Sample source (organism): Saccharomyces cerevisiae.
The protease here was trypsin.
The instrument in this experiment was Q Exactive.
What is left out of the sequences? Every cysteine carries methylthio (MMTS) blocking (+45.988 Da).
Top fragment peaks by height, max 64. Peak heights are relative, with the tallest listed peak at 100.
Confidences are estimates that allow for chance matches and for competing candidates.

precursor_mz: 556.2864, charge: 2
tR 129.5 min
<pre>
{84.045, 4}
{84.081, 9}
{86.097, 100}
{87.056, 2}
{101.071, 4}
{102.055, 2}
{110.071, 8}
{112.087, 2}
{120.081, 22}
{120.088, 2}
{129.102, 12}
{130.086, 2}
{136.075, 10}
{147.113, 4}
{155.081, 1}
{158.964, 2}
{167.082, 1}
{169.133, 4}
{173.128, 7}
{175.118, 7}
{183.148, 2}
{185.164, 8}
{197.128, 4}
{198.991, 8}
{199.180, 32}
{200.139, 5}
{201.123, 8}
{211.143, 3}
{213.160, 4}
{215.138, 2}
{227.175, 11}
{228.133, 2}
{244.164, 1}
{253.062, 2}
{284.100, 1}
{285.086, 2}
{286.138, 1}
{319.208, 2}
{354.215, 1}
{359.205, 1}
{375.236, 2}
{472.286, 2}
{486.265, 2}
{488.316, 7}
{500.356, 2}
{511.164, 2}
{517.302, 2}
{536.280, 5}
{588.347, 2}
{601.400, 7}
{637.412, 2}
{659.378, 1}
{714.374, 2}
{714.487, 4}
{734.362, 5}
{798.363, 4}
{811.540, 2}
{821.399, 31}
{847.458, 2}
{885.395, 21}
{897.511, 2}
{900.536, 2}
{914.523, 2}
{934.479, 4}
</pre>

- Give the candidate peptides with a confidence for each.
  ILSCLTM[Oxidation]LR - 0.95

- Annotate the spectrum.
  86.10 = immonium L/I; 112.09 = immonium R-NH3; 173.13 = LS-CO internal; 175.12 = y1; 197.13 = LT-H2O internal; 199.18 = a2; 201.12 = LS internal; 215.14 = LT internal; 227.18 = b2; 472.29 = y4-CH4SO; 536.28 = y4; 734.36 = y6-CH4SO; 798.36 = y6; 821.40 = y7-CH4SO; 885.40 = y7; 934.48 = y8-CH4SO

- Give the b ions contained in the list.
  b2.

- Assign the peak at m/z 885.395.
  That's y7 at m/z 885.395, in other words the last 7 residues (SCLTMLR), charge 1+.

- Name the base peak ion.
  m/z 86.097 is labelled immonium L/I, which refers to the immonium ion of leucine or isoleucine.

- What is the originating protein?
  Protein SDA1 (SDA1, P53313), residues 131 to 139.